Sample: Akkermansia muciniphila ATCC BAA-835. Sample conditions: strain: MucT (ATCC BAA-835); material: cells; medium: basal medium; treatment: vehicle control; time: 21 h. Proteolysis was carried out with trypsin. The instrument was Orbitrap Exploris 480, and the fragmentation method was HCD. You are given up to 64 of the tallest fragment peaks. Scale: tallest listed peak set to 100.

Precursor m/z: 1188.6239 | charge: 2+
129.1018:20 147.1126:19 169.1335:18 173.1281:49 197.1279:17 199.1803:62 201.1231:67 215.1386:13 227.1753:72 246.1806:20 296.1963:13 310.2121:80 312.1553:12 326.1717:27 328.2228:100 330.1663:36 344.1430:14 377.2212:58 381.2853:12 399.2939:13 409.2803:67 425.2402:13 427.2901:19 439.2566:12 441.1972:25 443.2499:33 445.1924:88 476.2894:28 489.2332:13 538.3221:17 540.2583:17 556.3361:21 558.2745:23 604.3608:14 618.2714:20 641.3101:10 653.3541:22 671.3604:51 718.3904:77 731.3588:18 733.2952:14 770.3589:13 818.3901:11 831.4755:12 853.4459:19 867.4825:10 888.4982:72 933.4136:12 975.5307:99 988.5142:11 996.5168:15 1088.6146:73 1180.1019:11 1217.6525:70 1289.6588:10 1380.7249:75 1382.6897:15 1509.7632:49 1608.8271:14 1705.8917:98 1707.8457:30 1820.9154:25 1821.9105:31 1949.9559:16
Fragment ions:
328.2228 b3
975.5307 y9
1705.8917 y15
445.1924 int. TVED
310.2121 b3-H2O
718.3904 y6
1380.7249 y12
1088.6146 y10
227.1753 b2
888.4982 y8
1217.6525 y11
409.2803 b4-H2O
201.1231 int. TV
199.1803 a2
377.2212 y3
671.3604 b6
1509.7632 y13
173.1281 int. TV-CO
330.1663 int. TVE
443.2499 int. ITVE
1821.9105 y16 M+1
476.2894 y4
326.1717 int. PVE
441.1972 int. VEDP
1820.9154 y16
653.3541 b6-H2O
556.3361 b5
129.1018 y1-H2O
246.1806 y2
427.2901 b4
147.1126 y1
853.4459 y15^2
169.1335 int. PV-CO
731.3588 int. PVEYEL
538.3221 b5-H2O
197.1279 int. PV
1949.9559 y17
996.5168 b9
1608.8271 y14
344.1430 int. VED
399.2939 a4
215.1386 int. IT
489.2332 int. PVEY
831.4755 y7
312.1553 int. DPV
1180.1019 precursor-NH3^2
867.4825 b8
Candidates:
#1 IITVEDPVEYELSGINQVMVK 99%
Calculated monoisotopic mass: 2375.2294 Da; Mass error: +1.6 ppm; Matched intensity: 88%; Cleavages seen: 18 of 20; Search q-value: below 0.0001; Protein: Type II secretion system protein E (Amuc_1586, B2ULL9); Protein positions: 326-346; Observed mass: 2375.233 Da